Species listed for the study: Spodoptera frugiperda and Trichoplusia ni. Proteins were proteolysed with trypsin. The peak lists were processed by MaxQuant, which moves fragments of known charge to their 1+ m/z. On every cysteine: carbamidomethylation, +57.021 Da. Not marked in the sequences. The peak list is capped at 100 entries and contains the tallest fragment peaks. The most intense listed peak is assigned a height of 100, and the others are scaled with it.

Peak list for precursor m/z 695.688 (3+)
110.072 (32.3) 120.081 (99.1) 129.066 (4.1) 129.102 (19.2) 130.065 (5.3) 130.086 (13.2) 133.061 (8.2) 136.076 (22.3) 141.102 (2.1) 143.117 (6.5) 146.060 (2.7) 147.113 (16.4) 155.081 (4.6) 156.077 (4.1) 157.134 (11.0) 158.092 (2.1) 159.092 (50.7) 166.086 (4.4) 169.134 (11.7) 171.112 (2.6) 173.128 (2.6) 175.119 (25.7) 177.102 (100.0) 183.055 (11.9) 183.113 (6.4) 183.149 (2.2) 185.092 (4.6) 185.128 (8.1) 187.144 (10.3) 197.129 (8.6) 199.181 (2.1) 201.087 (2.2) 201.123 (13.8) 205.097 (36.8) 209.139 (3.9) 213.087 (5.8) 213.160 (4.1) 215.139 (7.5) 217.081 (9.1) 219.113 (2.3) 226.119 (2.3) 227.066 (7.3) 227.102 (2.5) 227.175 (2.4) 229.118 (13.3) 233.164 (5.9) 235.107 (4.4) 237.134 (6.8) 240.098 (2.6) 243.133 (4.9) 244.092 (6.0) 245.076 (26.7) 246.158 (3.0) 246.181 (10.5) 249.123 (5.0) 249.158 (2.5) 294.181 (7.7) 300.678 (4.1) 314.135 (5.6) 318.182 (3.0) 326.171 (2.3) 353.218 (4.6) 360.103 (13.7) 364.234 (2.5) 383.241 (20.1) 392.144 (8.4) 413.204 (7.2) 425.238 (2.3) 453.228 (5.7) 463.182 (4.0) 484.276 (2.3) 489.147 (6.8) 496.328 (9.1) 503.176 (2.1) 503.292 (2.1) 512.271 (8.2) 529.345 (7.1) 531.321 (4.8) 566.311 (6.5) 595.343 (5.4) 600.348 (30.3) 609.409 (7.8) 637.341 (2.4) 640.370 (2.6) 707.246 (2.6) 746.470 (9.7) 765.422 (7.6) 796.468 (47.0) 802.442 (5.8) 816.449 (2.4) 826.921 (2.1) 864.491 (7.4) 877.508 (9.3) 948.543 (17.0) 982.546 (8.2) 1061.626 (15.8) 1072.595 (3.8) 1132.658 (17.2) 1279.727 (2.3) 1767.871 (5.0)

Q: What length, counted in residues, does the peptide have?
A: The peptide has 18 residues.

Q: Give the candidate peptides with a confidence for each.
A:
  GFLDEDEFALAMHLIHVK: 0.99

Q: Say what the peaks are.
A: 110.072: imm H, 120.081: imm F, 129.102: y1-H2O, 130.086: y1-NH3, 147.113: y1, 157.134: int. AL-CO, 177.102: a2, 185.128: int. AL, 199.181: int. LI-CO, 201.123: int. LD-CO, 205.097: b2, 209.139: int. HV-CO, 217.081: int. DE-CO, 219.113: int. FA, 227.066: int. DE-H2O, 227.175: int. LI, 229.118: int. LD, 237.134: int. HV, 245.076: int. DE, 246.181: y2, 318.182: b3, 360.103: int. DED, 364.234: int. HLI, 383.241: y3, 392.144: int. DEF, 453.228: int. LAMH, 463.182: int. DEFA, 489.147: int. DEDE, 496.328: y4, 531.321: y9(2+), 609.409: y5, 640.370: y11(2+), 746.470: y6, 826.921: y14(2+), 877.508: y7, 948.543: y8, 1061.626: y9, 1132.658: y10, 1279.727: y11, 1767.871: y15